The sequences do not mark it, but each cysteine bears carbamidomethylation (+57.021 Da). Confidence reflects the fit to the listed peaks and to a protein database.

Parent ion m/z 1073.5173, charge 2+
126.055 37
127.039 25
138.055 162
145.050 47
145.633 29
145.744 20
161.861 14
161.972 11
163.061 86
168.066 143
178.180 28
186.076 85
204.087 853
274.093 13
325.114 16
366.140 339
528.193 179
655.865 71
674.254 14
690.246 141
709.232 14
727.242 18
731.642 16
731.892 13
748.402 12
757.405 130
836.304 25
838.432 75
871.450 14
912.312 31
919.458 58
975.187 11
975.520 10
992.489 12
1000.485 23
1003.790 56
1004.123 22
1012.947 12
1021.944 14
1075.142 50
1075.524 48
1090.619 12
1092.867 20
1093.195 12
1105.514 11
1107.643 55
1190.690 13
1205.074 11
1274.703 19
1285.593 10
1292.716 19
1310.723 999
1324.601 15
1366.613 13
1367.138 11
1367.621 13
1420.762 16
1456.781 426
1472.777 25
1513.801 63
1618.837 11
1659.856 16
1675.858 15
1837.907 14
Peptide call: unknown

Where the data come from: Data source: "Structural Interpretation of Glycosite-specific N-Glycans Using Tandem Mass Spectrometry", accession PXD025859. Sample details: organism: Mus musculus; material: brain; treatment: hexosaminidase. The digest was prepared with trypsin. The fragmentation method was HCD, and the measurements were made on Orbitrap Fusion Lumos.